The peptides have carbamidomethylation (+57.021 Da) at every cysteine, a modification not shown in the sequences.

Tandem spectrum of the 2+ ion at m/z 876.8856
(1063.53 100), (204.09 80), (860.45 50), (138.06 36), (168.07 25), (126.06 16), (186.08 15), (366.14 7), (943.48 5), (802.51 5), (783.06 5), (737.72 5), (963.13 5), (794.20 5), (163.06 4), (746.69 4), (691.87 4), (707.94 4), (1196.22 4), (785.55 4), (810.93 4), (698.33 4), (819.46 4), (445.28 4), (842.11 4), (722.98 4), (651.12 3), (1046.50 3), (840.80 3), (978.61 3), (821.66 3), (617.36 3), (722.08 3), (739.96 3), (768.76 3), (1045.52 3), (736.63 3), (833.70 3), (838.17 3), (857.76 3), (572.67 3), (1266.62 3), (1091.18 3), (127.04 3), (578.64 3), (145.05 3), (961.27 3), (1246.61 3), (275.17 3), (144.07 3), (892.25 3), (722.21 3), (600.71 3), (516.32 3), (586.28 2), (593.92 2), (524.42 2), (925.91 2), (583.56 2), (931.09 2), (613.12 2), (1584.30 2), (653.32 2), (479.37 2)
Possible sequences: {"N(HexNAc2Hex3)ETAGIAGK": "fairly high, 90%"}
PTMs: an N-glycan of composition HexNAc2Hex3 on N1; Chemical formula: C69H117N13O39; Calculated mass: 1751.7572 Da; Matched intensity: 65%; Species: Trypanosoma brucei; Precursor neutral mass: 1751.757 Da; Residues whose order the peaks leave open: N1-E2, G5-I6, A7-K9
Interpreted peaks:
mz,ion
138.06,HexNAc fragment
144.07,HexNAc fragment
168.07,HexNAc-2H2O
186.08,HexNAc-H2O
204.09,HexNAc
275.17,y3
366.14,HexHexNAc
445.28,y5
516.32,y6
586.28,b6
617.36,y7
860.45,Y0
1063.53,Y1
1266.62,Y2

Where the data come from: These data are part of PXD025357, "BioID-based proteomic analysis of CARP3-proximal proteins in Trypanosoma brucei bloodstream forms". The sample derives from Trypanosoma brucei. The sample: material: cells; time: bloodstream form. The digestion used trypsin. Data acquired on Q Exactive. The peak lists were processed by MaxQuant, which moves fragments of known charge to their 1+ m/z.